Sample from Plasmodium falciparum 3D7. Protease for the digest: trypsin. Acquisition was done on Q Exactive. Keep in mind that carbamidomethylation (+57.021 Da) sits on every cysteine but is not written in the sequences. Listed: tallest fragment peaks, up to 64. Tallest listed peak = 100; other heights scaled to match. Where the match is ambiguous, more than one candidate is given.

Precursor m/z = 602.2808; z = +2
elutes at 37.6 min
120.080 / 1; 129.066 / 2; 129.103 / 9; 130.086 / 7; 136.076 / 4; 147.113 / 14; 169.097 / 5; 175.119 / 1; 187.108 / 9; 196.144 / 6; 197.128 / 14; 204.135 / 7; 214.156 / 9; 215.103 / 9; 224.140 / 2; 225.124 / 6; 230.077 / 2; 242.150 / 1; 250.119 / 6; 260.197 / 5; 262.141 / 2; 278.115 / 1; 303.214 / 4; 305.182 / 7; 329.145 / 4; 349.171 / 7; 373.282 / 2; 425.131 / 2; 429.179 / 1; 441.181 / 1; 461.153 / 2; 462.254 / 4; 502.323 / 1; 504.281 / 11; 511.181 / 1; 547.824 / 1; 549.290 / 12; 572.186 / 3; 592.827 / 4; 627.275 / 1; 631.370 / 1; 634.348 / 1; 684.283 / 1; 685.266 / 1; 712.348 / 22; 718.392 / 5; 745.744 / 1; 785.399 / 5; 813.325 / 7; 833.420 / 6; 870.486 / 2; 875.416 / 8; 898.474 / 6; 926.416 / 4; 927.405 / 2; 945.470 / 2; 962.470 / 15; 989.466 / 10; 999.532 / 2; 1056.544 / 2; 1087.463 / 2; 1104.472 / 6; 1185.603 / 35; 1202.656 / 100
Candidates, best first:
1. VDNYYSLSDK (confident)
Molecular formula: C53H78N12O20; Calculated mass: 1202.5455 Da; Mass error: +1.3 ppm; Order not shown by the fragments: none
Assignments: y1-H2O = 129.10, y1-NH3 = 130.09, imm. Y = 136.08, y1 = 147.11, a2 = 187.11, b2 = 215.10, y2 = 262.14, b3 = 329.15, y3 = 349.17, y4 = 462.25, y5 = 549.29, y6 = 712.35, y7 = 875.42, y8 = 989.47, y9-NH3 = 1087.46, y9 = 1104.47
Probable co-eluting peptide: QIEDSEEIIK (2+, m/z 602.31): b2 = 242.15, y2 = 260.20, y3 = 373.28, y4 = 502.32, y5 = 631.37, y7 = 833.42, y8 = 962.47